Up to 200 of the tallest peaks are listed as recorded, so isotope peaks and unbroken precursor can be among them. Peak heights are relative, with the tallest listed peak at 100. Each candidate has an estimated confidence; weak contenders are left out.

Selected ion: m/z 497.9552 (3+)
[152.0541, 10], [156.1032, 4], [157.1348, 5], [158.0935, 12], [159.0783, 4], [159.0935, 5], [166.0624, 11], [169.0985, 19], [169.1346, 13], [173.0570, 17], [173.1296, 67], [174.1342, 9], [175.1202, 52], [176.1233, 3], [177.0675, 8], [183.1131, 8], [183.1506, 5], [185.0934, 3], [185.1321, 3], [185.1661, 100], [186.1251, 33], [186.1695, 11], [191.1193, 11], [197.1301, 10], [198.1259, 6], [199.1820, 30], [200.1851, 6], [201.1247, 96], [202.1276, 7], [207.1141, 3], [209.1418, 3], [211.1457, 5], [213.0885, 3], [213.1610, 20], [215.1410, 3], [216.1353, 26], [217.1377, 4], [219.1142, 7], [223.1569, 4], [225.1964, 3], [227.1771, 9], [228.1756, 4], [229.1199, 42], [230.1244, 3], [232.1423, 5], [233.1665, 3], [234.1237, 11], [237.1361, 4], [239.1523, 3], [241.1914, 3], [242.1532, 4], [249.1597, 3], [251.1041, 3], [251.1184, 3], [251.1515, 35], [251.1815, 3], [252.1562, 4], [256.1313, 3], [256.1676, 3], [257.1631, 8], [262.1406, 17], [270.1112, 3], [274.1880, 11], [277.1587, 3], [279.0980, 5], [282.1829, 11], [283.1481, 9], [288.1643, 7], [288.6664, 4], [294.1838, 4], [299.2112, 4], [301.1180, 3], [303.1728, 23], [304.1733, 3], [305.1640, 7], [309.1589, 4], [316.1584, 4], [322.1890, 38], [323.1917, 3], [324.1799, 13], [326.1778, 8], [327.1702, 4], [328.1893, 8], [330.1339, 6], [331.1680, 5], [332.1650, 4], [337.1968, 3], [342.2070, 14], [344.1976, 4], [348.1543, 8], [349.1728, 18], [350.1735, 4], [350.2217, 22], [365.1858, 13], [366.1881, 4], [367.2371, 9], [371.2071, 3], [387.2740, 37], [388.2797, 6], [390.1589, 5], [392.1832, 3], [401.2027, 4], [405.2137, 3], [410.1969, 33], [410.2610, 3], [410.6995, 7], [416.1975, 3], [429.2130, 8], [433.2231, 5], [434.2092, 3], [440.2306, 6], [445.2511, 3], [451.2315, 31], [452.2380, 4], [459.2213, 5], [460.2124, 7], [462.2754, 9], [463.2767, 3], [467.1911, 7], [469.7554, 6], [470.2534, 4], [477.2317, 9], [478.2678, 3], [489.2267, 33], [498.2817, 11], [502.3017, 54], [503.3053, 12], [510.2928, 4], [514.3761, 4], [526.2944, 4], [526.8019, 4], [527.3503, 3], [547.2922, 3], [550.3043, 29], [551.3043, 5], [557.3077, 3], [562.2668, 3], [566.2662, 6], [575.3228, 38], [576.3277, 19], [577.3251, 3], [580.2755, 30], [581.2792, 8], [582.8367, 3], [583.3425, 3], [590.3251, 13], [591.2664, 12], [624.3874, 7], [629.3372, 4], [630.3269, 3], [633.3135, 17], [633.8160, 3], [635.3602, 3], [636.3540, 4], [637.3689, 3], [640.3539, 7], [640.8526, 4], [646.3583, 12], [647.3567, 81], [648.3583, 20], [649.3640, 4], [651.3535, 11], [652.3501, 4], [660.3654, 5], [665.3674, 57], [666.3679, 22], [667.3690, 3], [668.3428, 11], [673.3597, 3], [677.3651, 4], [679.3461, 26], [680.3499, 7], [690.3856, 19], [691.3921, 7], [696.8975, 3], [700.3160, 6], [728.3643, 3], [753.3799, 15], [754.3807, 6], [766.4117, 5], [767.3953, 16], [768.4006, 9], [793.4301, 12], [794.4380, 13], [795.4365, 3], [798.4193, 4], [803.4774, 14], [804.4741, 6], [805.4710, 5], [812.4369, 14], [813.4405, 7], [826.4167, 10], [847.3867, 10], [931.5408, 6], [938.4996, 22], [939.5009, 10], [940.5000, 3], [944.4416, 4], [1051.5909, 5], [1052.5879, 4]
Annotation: 185.1661 is a2, 186.1695 is a2 isotope, 213.1610 is b2, 262.1406 is y2, 328.1893 is b3, 331.1680 is y3-H2O, 349.1728 is y3, 350.1735 is y3 isotope, 459.2213 is y4-H2O, 460.2124 is y4-NH3, 469.7554 is y7++, 470.2534 is y7++ isotope, 477.2317 is y4, 526.2944 is y8++, 582.8367 is y9++, 583.3425 is y9++ isotope, 590.3251 is y5, 640.3539 is y10++, 640.8526 is y10++ isotope, 696.8975 is y11++, 753.3799 is y6, 754.3807 is y6 isotope, 938.4996 is y7, 939.5009 is y7 isotope, 940.5000 is y7 2nd isotope, 1051.5909 is y8, 1052.5879 is y8 isotope
Hits:
- VIDLIK[Carbamidomethyl]YIQSKD [0.40]

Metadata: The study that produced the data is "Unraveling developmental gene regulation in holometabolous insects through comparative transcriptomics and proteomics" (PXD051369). The analysed material came from Bombyx mori. Protease for the digest: trypsin. Which instrument and fragmentation? Orbitrap Exploris 480 and HCD.